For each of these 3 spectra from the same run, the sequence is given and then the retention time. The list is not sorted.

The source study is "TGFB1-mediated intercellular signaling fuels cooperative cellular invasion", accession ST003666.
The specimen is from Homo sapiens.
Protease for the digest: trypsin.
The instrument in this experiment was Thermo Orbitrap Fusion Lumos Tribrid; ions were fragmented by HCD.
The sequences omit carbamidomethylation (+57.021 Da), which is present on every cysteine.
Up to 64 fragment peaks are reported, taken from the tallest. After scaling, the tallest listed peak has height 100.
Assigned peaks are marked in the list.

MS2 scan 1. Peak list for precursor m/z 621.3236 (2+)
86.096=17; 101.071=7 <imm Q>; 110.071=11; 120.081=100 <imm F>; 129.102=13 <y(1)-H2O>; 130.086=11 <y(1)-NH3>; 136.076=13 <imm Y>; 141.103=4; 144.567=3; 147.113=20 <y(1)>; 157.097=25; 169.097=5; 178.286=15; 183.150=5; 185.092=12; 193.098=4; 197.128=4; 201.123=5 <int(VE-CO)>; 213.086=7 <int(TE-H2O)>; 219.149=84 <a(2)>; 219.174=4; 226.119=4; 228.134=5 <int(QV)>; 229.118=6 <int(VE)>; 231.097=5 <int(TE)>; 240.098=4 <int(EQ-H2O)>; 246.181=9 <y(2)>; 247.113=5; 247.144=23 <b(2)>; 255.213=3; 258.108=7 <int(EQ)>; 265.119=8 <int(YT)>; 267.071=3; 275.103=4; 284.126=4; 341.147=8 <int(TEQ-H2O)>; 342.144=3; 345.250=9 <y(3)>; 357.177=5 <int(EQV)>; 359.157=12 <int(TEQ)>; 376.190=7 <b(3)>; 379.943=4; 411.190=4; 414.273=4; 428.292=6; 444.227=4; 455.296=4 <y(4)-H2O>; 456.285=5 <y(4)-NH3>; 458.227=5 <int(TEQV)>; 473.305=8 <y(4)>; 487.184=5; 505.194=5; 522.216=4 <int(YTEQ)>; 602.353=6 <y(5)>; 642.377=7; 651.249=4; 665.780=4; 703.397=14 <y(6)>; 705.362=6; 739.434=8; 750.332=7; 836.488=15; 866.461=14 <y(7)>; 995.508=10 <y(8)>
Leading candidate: FVEYTEQVVK
P(correct): 0.99
Retention time: 21.1 min

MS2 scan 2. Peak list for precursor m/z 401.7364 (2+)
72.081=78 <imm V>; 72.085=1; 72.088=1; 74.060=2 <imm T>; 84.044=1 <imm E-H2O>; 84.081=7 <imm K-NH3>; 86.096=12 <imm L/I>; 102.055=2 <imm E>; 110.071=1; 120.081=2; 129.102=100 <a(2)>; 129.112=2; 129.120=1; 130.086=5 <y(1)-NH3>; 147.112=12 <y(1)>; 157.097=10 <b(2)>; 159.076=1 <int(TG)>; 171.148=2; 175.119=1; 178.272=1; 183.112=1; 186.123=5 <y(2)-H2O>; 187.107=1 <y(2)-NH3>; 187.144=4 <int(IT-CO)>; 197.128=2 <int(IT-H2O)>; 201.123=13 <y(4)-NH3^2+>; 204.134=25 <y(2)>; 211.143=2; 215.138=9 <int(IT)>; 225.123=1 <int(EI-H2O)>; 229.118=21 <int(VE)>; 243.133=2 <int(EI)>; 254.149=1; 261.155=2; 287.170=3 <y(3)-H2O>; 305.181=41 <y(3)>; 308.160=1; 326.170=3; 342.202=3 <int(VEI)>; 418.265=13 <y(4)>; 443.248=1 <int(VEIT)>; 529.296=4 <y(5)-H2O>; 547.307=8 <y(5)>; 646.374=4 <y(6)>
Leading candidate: GVVEITGK
P(correct): 0.99
Retention time: 9.2 min

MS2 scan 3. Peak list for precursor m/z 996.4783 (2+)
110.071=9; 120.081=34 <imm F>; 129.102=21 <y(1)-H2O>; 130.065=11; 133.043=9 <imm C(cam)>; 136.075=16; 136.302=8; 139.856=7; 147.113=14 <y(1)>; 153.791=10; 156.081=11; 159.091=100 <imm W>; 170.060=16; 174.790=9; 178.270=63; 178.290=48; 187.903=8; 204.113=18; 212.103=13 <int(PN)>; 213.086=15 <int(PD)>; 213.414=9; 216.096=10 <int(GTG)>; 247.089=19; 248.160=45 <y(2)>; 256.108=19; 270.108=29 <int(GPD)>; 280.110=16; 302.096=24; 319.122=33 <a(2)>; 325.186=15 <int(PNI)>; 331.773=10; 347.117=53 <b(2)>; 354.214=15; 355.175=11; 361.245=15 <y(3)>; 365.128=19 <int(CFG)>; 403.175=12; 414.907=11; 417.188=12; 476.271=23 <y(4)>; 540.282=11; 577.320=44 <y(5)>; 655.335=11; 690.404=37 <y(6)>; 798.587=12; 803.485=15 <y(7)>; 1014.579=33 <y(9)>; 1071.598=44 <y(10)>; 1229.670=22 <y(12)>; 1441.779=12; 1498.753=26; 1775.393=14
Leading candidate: WCFGPDGTGPNILTDITK
P(correct): 0.99
Retention time: 55.2 min